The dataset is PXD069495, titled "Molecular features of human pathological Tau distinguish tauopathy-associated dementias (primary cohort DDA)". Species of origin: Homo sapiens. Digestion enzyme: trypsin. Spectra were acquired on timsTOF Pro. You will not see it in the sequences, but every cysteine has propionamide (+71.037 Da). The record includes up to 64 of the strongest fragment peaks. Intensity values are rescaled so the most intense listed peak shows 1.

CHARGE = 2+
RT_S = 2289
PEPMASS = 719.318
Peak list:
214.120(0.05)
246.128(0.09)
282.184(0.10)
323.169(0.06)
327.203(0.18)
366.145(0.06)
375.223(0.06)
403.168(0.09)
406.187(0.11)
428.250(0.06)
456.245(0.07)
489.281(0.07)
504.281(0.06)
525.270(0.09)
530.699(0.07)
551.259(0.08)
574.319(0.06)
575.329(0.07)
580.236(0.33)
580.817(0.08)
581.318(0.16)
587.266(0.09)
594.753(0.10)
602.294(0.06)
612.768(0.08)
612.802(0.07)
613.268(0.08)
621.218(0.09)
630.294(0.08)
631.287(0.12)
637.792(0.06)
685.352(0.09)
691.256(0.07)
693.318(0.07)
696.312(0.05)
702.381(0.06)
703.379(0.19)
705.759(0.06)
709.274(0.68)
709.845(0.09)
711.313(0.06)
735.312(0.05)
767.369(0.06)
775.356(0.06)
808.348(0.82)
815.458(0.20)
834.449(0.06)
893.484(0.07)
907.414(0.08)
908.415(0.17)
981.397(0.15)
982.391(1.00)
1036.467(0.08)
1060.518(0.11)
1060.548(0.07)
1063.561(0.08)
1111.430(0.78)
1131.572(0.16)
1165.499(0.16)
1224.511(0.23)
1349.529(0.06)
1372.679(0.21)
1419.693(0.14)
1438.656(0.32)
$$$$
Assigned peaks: b2 at 214.120, b3 at 327.203, int ECV at 403.168, y3 at 406.187, a4 at 428.250, b4 at 456.245, y4 at 580.236, a5 at 602.294, y9^2 at 612.768, b5-NH3 at 613.268, b5 at 630.294, y5-H2O at 691.256, y5 at 709.274, y6 at 808.348, y7 at 982.391, y8 at 1111.430, y9 at 1224.511
Best match: VNIECVECCGR
Estimated confidence: 99%
Mods: only the fixed ones; Molecular formula: C56H96N18O20S3; Theoretical neutral mass: 1436.6210 Da; Protein match: Transforming growth factor-beta receptor-associated protein 1 (TGFBRAP1, Q8WUH2); Location: 25-35; Protein's organism: Homo sapiens; Order not shown by the fragments: V1-N2, C9-R11